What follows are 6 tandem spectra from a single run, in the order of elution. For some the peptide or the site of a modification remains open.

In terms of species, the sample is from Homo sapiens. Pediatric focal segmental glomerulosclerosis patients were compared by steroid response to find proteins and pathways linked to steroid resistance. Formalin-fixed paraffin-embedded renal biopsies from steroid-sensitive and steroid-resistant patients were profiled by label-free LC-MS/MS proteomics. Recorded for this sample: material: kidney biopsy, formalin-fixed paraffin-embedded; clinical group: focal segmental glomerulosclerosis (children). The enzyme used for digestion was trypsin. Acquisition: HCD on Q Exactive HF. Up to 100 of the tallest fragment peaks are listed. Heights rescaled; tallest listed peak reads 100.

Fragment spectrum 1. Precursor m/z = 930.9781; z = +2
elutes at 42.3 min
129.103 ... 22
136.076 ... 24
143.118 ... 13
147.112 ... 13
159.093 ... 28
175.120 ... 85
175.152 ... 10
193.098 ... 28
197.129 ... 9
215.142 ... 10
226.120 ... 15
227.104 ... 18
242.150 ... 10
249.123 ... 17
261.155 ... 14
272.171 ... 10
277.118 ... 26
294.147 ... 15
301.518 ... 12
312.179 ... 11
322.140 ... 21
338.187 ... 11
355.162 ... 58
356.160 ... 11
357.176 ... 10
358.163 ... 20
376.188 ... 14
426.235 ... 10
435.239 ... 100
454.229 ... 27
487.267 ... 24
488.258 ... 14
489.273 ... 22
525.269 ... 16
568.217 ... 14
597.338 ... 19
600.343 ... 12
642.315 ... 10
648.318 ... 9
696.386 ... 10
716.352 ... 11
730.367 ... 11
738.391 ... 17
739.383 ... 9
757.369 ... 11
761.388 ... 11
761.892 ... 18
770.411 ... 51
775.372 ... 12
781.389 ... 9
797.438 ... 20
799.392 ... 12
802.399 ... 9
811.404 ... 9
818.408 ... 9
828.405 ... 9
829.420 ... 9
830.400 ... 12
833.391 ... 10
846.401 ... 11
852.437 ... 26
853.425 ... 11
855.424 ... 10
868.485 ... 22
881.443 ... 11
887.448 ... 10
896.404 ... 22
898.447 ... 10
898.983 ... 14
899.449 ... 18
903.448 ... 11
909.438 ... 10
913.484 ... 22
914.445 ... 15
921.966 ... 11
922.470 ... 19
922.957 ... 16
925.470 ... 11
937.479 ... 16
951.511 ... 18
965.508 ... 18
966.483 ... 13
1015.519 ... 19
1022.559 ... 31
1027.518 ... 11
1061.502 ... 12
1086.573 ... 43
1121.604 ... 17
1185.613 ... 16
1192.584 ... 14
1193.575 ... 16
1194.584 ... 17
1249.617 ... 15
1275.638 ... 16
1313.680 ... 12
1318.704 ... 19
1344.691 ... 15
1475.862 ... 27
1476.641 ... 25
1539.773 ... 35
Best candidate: (+57.02)-YTPEQVAM(+15.99)ATVTALHR, fair, 65%
Matched peaks: 136.08 = Imm-Y, 175.12 = y1, 193.10 = a1, 294.15 = a2, 312.18 = y2, 322.14 = b2, 355.16 = int. PEQ, 357.18 = int. EQV, 426.24 = y8-NH3(2+), 454.23 = int. PEQV, 525.27 = int. PEQVA, 597.34 = y5, 761.39 = y14-H2O(2+), 761.89 = y14-NH3(2+), 770.41 = y14(2+), 775.37 = b6, 818.41 = a7, 828.41 = b7-H2O, 846.40 = b7, 868.49 = y8, 921.97 = precursor-H2O(2+), 922.47 = precursor-NH3(2+), 1015.52 = y9, 1086.57 = y10, 1313.68 = y12, 1539.77 = y14

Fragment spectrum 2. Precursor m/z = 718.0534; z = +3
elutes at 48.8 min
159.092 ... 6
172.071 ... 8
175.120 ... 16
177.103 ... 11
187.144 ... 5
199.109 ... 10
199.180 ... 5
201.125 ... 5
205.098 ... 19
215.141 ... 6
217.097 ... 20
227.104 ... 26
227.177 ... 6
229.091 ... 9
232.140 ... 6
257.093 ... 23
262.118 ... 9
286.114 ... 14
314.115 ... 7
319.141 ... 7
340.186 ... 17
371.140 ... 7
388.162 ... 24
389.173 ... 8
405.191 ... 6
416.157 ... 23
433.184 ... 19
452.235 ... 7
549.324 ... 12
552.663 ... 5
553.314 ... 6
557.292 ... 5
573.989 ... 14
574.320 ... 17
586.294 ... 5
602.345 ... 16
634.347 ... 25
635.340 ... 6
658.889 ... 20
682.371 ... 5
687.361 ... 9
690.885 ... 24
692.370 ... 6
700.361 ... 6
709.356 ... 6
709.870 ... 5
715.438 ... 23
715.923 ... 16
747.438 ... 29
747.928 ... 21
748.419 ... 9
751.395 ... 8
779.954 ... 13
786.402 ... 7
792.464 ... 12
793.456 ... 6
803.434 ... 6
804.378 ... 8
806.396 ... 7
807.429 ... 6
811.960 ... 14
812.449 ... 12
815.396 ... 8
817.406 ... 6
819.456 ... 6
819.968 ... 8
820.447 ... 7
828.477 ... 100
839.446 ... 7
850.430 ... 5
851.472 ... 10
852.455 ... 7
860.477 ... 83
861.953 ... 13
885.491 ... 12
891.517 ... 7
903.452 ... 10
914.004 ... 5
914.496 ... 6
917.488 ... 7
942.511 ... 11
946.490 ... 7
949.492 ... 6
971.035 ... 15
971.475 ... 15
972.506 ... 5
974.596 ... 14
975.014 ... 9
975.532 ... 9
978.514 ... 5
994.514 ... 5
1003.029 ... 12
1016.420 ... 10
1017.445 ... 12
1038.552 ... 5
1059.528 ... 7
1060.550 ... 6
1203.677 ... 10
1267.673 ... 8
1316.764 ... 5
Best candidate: FGGGNPELLTQM(+15.99)VSK(+28.03)GFLGR, good, 85%
Matched peaks: 172.07 = int. GGG, 175.12 = y1, 177.10 = a2, 205.10 = b2, 232.14 = y2, 262.12 = b3, 286.11 = int. GGGN, 319.14 = b4, 340.19 = int. PEL, 405.19 = a5, 416.16 = b5-NH3, 433.18 = b5, 549.32 = y5, 602.35 = y11-CH4SO(2+), 634.35 = y11(2+), 658.89 = y12-CH4SO(2+), 682.37 = y12-NH3(2+), 690.89 = y12(2+), 747.44 = y13(2+), 779.95 = y14-CH4SO(2+), 792.46 = y7, 803.43 = y14-NH3(2+), 811.96 = y14(2+), 828.48 = y15-CH4SO(2+), 851.47 = y15-H2O(2+), 860.48 = y15(2+), 917.49 = y16(2+), 971.04 = y19-CH4SO(2+), 994.51 = y19-NH3(2+), 1003.03 = y19(2+), 1267.67 = y11, 1316.76 = y12-CH4SO

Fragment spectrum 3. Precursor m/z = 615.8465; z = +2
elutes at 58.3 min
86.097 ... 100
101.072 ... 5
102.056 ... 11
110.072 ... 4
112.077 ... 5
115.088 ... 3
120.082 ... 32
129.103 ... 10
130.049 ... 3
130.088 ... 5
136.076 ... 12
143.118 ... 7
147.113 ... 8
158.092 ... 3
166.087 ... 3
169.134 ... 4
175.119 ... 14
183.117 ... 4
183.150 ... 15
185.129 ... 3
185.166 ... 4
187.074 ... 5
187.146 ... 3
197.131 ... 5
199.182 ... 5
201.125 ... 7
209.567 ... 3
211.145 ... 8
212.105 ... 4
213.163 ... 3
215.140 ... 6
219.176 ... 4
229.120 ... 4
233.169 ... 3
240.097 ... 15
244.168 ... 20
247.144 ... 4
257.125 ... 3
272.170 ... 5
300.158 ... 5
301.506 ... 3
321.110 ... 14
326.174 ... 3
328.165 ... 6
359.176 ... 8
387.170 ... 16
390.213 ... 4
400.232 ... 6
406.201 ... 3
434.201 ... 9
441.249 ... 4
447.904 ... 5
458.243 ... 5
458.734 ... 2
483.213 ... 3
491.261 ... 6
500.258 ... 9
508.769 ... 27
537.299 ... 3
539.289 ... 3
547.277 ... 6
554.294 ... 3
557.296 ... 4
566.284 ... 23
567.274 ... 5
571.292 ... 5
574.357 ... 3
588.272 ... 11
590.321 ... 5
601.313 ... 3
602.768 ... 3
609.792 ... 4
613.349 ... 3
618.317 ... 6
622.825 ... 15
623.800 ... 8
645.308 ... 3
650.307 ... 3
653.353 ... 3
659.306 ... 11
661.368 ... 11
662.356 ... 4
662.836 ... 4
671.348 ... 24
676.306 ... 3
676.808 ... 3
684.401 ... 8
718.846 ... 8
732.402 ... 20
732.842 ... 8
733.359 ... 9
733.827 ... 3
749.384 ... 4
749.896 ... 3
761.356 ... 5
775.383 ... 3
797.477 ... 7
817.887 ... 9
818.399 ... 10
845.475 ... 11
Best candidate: (+27.99)-YEILAANAIPK, good, 90%
Matched peaks: 86.10 = Imm-L/I, 102.06 = Imm-E, 129.10 = y1-H2O, 130.09 = y1-NH3, 136.08 = Imm-Y, 147.11 = y1, 244.17 = y2, 257.13 = int. AAN, 321.11 = b2, 328.17 = int. AANA, 406.20 = a3, 547.28 = b4, 590.32 = a5, 618.32 = b5, 671.35 = b6-H2O, 684.40 = y7, 797.48 = y8

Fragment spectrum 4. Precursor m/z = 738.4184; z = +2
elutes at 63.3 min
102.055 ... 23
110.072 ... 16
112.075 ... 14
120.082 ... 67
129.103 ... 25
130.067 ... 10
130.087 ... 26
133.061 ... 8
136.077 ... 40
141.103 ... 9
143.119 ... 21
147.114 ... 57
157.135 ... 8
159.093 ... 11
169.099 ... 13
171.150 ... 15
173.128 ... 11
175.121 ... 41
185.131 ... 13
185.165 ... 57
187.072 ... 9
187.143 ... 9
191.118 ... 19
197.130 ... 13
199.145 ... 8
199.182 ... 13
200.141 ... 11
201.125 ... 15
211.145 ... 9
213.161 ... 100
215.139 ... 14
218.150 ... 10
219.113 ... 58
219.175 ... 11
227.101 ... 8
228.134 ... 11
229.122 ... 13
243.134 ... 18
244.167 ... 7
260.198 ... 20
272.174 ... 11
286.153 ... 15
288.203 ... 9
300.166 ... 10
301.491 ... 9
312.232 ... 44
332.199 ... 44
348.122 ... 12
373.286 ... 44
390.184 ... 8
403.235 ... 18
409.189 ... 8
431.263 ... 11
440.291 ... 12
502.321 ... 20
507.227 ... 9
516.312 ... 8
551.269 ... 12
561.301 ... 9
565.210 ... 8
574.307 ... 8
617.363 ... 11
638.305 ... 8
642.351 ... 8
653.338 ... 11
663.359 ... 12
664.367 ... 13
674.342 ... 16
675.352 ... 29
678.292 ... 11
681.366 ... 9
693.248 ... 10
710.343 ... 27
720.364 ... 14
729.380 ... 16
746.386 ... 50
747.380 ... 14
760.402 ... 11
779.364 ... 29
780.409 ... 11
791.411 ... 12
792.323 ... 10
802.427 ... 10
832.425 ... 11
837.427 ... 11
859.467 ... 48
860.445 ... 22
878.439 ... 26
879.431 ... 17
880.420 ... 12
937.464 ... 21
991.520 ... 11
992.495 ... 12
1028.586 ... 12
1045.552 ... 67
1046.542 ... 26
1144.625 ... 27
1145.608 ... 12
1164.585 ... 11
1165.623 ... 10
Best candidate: VLVVGAGGIGC(+47.98)ELLK, good, 85%
Matched peaks: 102.06 = Imm-E, 129.10 = y1-H2O, 130.09 = y1-NH3, 147.11 = y1, 185.17 = a2, 213.16 = b2, 228.13 = int. VGA, 260.20 = y2, 312.23 = b3, 373.29 = y3, 502.32 = y4, 710.34 = y6, 937.46 = y9, 1164.59 = y12
Probable second peptide in the scan: AFIVWLANGDTLR, charge 2, m/z 738.40; its peaks: 175.12 = y1, 219.11 = b2, 288.20 = y2, 332.20 = b3, 561.30 = y5, 746.39 = y7, 859.47 = y8, 1045.55 = y9

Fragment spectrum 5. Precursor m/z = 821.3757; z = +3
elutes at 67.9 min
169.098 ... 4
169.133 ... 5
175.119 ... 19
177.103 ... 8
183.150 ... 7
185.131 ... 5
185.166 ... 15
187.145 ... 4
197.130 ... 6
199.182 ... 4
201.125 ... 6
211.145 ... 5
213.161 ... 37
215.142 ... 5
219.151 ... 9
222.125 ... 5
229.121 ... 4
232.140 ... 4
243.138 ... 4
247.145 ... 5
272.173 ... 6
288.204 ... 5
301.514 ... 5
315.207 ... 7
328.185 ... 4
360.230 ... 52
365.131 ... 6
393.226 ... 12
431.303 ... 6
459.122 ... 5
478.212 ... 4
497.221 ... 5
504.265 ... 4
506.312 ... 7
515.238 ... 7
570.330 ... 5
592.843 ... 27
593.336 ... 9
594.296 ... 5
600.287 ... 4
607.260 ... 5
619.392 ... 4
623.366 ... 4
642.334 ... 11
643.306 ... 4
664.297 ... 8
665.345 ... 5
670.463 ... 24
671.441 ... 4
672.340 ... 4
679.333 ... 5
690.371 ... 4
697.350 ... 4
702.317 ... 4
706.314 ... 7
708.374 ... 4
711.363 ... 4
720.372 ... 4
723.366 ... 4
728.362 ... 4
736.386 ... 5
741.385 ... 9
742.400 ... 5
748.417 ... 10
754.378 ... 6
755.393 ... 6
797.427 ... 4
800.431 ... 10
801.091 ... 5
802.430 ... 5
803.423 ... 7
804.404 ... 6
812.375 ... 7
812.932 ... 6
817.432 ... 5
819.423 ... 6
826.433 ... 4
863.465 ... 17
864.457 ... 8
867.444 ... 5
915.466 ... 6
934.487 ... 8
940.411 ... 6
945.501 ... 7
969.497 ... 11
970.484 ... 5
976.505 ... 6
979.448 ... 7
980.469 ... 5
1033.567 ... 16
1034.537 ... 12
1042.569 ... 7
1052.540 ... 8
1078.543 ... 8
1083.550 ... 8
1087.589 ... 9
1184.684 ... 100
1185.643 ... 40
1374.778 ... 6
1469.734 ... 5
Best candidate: (+57.02)-FC(+57.02)LEGM(+15.99)EESGSEGLDELIFAR, tentative, 40%
Matched peaks: 175.12 = y1, 177.10 = a1, 365.13 = b2, 393.23 = y3, 478.21 = b3, 506.31 = y4, 607.26 = b4, 619.39 = y5, 697.35 = y13(2+), 863.47 = y7, 1033.57 = y9

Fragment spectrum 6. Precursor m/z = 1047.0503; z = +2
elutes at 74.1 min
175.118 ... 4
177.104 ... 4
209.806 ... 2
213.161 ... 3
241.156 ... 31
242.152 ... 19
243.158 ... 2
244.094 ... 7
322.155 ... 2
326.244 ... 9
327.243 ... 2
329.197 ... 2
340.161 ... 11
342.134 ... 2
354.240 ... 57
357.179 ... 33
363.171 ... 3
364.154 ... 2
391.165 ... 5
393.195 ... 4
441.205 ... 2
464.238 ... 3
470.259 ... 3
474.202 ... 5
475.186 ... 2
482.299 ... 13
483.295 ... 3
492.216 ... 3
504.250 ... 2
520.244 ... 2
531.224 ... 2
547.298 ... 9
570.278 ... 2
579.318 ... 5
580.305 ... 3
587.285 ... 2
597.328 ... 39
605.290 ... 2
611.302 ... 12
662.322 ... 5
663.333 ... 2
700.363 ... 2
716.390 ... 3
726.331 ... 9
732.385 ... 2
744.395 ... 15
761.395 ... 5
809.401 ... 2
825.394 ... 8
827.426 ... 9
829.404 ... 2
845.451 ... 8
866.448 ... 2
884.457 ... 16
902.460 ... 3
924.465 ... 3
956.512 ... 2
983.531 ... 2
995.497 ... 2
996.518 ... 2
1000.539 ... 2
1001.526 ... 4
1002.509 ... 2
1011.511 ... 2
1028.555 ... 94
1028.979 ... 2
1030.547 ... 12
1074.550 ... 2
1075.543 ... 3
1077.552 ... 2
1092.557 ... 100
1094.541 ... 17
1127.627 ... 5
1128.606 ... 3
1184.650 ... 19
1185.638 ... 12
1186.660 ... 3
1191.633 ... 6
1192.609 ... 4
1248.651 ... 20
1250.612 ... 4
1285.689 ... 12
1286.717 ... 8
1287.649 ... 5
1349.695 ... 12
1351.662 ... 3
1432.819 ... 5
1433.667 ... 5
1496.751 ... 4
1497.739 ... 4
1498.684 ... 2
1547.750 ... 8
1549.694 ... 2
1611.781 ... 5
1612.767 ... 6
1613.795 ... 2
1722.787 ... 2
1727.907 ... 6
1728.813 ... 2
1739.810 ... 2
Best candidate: (+27.99)-VILQDFTGVPAVVDFAAM(+15.99)R, good, 90%
Matched peaks: 175.12 = y1, 213.16 = a2, 241.16 = b2, 242.15 = int. LQ, 244.09 = int. QD, 322.16 = y2, 326.24 = a3, 329.20 = y3-CH4SO, 354.24 = b3, 357.18 = int. LQD, 364.15 = int. DFT, 391.17 = int. QDF, 393.20 = y3, 470.26 = int. ILQD, 482.30 = b4, 504.25 = int. LQDF, 547.30 = y5-CH4SO, 579.32 = b5-H2O, 580.31 = b5-NH3, 597.33 = b5, 611.30 = y5, 726.33 = y6, 744.40 = b6, 761.40 = y7-CH4SO, 825.39 = y7, 827.43 = b7-H2O, 845.45 = b7, 884.46 = b8-H2O, 902.46 = b8, 924.47 = y8, 983.53 = b9-H2O, 995.50 = y9, 1001.53 = b9, 1028.56 = y10-CH4SO, 1074.55 = y10-H2O, 1075.54 = y10-NH3, 1092.56 = y10, 1127.63 = y11-CH4SO, 1184.65 = y12-CH4SO, 1191.63 = y11, 1248.65 = y12, 1285.69 = y13-CH4SO, 1349.70 = y13, 1496.75 = y14, 1611.78 = y15, 1722.79 = y16-NH3, 1739.81 = y16